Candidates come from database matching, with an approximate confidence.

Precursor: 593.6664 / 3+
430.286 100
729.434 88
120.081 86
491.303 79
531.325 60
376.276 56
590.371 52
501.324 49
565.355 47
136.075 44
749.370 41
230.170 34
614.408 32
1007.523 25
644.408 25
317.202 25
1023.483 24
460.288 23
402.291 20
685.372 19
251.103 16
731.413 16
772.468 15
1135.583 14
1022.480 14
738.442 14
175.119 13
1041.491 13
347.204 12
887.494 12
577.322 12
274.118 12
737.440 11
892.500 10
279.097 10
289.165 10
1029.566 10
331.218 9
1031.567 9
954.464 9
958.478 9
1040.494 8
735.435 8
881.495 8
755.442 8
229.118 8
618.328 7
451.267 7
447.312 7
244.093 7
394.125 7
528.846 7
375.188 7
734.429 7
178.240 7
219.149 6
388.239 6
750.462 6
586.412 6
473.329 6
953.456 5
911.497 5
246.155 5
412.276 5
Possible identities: {"(+229.16)-TGLIDYDQLALTAR": "99%"}
Molecular formula: C76[13C]4H132N19[15N]O25 | Calculated monoisotopic mass: 1777.9777 Da | Mass error: -0.2 ppm | Source protein: Serine hydroxymethyltransferase (SHMT2, A0ABI7YGU1) | Residues: 529-542 | Precursor neutral mass: 1777.977 Da
Labelled peaks: Y immonium = 136.075; y1 = 175.119; tag ion = 230.170; y2 = 246.155; b1 = 331.218; y3 = 347.204; b2 = 388.239; internal-DYD = 394.125; y4 = 460.288; a3 = 473.329; b3 = 501.324; y5 = 531.325; a4 = 586.412; b4 = 614.408; y6 = 644.408; b5 = 729.434; y7-NH3 = 755.442; y7 = 772.468; y8 = 887.494; b6 = 892.500; b7 = 1007.523; b8 = 1135.583
Another precursor seems to contribute: (+229.16)-TVM(+15.99)GDFGSFVDK(+229.16), 3+, precursor 592.98. Ions: y1 = 376.276; b2 = 430.286; y2 = 491.303; b3 = 577.322; y3 = 590.371; y4 = 737.440; b5 = 749.370; y6 = 881.495; b7 = 953.456; b8 = 1040.494

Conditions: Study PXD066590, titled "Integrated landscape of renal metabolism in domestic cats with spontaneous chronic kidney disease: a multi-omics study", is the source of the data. Sample organism: Felis catus. Recorded for this sample: material: kidney medulla. Enzymatic digestion was performed using trypsin. Acquired on Orbitrap Fusion Lumos.